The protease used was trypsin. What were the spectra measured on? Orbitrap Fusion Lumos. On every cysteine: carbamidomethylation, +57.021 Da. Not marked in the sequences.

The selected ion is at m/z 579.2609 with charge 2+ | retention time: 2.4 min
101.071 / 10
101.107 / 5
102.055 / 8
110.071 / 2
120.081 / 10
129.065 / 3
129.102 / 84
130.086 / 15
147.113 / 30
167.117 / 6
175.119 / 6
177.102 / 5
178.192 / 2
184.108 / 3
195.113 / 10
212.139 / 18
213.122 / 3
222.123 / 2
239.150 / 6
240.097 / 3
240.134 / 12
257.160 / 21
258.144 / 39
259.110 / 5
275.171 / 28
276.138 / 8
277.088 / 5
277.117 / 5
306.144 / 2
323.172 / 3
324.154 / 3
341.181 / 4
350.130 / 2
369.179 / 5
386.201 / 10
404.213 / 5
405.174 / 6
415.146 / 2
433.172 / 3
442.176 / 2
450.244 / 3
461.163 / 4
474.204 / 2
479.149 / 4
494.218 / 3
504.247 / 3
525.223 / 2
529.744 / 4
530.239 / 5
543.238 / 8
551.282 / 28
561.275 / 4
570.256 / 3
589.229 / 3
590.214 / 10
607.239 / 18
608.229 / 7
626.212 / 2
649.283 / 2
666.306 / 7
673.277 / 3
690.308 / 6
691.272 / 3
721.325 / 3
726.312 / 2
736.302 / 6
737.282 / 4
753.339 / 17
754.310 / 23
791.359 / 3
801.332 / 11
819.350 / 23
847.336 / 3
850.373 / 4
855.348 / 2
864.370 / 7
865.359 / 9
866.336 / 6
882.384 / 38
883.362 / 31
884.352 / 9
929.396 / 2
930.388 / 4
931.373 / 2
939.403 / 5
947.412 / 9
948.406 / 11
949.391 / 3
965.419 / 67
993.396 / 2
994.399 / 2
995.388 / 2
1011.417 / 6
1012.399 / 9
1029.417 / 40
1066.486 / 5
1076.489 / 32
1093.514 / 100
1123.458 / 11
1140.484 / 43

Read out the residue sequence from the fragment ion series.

The precursor's neutral mass is 1156.507 Da, given m/z 579.2609 and charge 2+.

y series | from C-terminus | start H2O + H+ (19.018):
y1 147.113: +128.095 = K
y2 275.171: +128.058 = Q
y3 404.213: +129.042 = E
y4 551.282: +147.069 = F
y5 666.306: +115.024 = D
y6 753.339: +87.033 = S
y7 882.384: +129.045 = E
y8 1029.417: +147.033 = M(+15.99)
Remaining mass between the last y ion and MH+: 128.10 = K

b series, N-terminal end first, starting from the mass of a proton (1.007):
b2 276.138: +275.131 = possibly F + Q, or K + M(+15.99) (order not shown)
b? 607.239: +331.101 = a gap of unknown composition
b? 754.310: +147.071 = F
Mass difference, last b ion to MH+ minus H2O: 385.19 = a gap of unknown composition

With a calculated mass of 1156.507 Da, KM[+15.9949]ESDFEQK is the matched peptide.

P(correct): 99%
Fragment annotation: 101.07 imm(Q), 101.11 a1, 102.06 imm(E), 120.08 imm(F), 129.10 y1-18, 130.09 y1-17, 147.11 y1, 212.14 b2-64, 257.16 y2-18, 258.14 y2-17, 259.11 b2-17, 275.17 y2, 276.14 b2, 277.12 int FE, 341.18 b3-64, 386.20 y3-18, 404.21 y3, 405.17 int FEQ, 433.17 b7-18^2+, 442.18 b7^2+, 474.20 b4-18, 543.24 b5-64, 551.28 y4, 570.26 prec-18^2+, 589.23 b5-18, 590.21 b5-17, 607.24 b5, 649.28 y5-17, 666.31 y5, 690.31 b6-64, 726.31 a6, 736.30 b6-18, 737.28 b6-17, 753.34 y6, 754.31 b6, 819.35 b7-64, 864.37 y7-18, 865.36 y7-17, 882.38 y7, 947.41 b8-64, 965.42 y8-64, 993.40 b8-18, 994.40 b8-18 iso1, 1012.40 y8-17, 1029.42 y8